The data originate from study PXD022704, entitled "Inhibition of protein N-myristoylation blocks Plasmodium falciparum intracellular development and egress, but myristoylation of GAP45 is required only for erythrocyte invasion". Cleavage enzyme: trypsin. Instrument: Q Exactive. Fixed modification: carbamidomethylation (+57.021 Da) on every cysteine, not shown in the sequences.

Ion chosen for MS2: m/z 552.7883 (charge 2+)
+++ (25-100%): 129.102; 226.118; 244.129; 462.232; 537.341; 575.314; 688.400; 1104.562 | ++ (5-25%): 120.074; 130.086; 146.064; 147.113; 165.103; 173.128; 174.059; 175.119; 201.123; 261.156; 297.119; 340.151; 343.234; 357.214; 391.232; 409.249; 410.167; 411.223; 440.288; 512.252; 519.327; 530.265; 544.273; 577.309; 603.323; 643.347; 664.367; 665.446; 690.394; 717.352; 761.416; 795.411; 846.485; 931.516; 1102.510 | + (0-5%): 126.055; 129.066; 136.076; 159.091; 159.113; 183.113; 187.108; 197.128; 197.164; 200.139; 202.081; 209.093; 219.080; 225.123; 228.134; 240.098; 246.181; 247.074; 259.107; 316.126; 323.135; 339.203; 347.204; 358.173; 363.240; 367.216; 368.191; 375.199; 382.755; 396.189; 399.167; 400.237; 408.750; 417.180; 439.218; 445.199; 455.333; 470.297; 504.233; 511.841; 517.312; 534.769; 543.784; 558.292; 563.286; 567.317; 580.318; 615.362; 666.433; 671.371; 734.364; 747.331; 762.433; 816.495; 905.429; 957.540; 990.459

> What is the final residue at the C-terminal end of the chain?
Lysine, K.

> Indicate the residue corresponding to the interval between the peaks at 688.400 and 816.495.
The step is 128.095; lysine (K) has residue mass 128.095 and matches it.

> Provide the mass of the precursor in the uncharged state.
Applying (m/z − 1.00728) × 2 yields 1103.562 Da.

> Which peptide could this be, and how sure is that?
[+42.0106]-MDKLISNNK, 99%

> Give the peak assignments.
y1 147.11
y2 261.16
y3 375.20
y4 462.23
y5 575.31
y6 688.40
y7 816.50
y7++ 408.75
y8 931.52
b1 174.06
b3 417.18
b4 530.27
b5 643.35
y1-H2O 129.10
y1-NH3 130.09
y2-NH3 244.13
y3-NH3 358.17
y5-NH3 558.29
y6-NH3 671.37
y7-NH3++ 400.24
b3-H2O 399.17
b4-H2O 512.25
a1 146.06
p-H2O++ 543.78
p-NH3++ 544.27
internal SNN 316.13
internal DKL 357.21
internal DKLI 470.30

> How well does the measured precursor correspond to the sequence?
Referenced to the computed m/z of 552.7895, the error is -2.2 ppm.

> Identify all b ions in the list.
b1, b3, b4 and b5.

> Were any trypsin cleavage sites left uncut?
1, after K3.